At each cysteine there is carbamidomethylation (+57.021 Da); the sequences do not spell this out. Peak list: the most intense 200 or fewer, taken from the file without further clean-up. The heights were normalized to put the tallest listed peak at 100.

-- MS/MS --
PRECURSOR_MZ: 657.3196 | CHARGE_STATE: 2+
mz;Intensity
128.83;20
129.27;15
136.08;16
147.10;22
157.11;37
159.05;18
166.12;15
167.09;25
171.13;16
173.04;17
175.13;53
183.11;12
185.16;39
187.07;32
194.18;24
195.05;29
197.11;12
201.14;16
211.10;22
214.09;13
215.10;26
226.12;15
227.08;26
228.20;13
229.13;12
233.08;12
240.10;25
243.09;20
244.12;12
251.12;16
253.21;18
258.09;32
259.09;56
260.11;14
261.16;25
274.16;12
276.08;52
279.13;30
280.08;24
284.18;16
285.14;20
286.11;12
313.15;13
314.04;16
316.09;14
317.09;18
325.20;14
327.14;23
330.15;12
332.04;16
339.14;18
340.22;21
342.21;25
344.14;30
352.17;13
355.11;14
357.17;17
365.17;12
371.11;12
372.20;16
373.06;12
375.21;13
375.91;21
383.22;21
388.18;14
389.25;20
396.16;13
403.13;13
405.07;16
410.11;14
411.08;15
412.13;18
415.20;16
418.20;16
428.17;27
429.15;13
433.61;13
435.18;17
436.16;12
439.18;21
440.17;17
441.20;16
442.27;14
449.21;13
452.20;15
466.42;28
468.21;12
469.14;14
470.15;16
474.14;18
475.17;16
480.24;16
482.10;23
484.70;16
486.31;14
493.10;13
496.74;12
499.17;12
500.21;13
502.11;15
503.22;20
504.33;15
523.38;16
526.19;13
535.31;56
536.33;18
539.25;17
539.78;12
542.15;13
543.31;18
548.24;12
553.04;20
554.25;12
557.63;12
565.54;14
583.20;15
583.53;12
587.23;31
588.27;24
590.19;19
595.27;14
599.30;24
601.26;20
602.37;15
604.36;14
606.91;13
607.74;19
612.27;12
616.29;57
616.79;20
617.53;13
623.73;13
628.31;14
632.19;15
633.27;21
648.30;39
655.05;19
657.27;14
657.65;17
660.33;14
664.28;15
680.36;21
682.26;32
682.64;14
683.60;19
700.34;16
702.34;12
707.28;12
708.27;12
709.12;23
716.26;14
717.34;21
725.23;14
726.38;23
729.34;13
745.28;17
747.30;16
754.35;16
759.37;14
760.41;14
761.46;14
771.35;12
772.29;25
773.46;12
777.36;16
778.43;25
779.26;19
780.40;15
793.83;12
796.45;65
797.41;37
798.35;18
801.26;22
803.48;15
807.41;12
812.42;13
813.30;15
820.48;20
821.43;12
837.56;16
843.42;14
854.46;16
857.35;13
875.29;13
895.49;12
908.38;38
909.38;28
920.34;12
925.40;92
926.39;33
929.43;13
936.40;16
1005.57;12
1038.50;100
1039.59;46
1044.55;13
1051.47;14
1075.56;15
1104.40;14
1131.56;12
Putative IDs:
#1 QM[Oxidation]IENFFNVR - firm, 99%
Modifications: oxidation on M2
Formula: C58H88N16O17S
Precursor mass error: +0.9 ppm
Share of listed intensity explained: 22%
Backbone bonds with an ion: 8 of 9
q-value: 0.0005
Labelled peaks: 175.13 = y1 | 274.16 = y2 | 388.18 = y3 | 535.31 = y4 | 682.26 = y5 | 796.45 = y6 | 925.40 = y7 | 1038.50 = y8 | 276.08 = b2 | 389.25 = b3 | 632.19 = b5 | 157.11 = y1-H2O | 258.09 = b2-H2O | 259.09 = b2-NH3 | 371.11 = b3-H2O | 500.21 = b4-H2O | 908.38 = b7-H2O or y7-NH3 | 648.30 = precursor-H2O++ | 536.33 = y4 isotope | 797.41 = y6 isotope | 1039.59 = y8 isotope

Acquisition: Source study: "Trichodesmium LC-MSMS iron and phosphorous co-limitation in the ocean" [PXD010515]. Sample organism: Trichodesmium erythraeum IMS101. Sample details: strain: IMS101. The protease here was trypsin. Instrument for these spectra: Orbitrap Fusion. The fragment scans are low resolution (about ±0.5 m/z).